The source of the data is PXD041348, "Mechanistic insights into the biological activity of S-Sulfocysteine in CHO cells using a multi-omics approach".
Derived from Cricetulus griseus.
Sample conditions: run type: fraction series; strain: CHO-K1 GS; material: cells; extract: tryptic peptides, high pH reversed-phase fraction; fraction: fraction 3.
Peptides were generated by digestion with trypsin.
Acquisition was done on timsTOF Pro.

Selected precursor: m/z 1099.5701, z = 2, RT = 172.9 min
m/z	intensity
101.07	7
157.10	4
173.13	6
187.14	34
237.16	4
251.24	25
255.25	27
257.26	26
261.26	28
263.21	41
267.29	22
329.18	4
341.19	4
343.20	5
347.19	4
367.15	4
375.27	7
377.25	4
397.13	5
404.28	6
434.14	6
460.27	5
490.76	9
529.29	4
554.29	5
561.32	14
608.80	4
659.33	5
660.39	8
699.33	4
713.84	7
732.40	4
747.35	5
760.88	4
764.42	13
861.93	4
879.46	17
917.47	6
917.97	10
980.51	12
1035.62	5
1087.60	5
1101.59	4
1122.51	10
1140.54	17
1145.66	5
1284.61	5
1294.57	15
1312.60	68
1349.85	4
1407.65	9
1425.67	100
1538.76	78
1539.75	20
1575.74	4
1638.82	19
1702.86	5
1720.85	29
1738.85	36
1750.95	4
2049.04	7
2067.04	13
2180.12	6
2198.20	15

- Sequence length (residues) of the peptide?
  Residue count: 17.

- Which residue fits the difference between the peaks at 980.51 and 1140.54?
  The match is cysteine (C) with carbamidomethylation: gap 160.03, residue mass 160.03.

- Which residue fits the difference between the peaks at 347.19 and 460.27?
  Measured gap 113.08 versus residue mass 113.08: a match to leucine or isoleucine (L/I).

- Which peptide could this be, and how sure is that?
  [+304.2071]-VSC[+57.0215]LDTC[+57.0215]GDLLVTLQSL
Confidence in the match: almost certain

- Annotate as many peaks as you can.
  1425.67 [b10], 1538.76 [b11], 1312.60 [b9], 1738.85 [b13], 1720.85 [b13-H2O], 879.46 [b5], 1140.54 [b7], 1294.57 [b9-H2O], 561.32 [y5], 2067.04 [b16], 764.42 [b4], 980.51 [b6], 1122.51 [b7-H2O], 1407.65 [b10-H2O], 660.39 [y6], 2049.04 [b16-H2O], 101.07 [immonium Q], 434.14 [DTC[+57.0215]G internal], 404.28 [b1], 460.27 [y4], 329.18 [y3-H2O], 347.19 [y3]

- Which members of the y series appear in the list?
  y3, y4, y5 and y6.

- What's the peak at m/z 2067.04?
  The signal at m/z 2067.04 corresponds to b16, namely the first 16 residues (VSCLDTCGDLLVTLQS), charge 1+.

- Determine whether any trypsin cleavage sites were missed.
  The peptide contains none.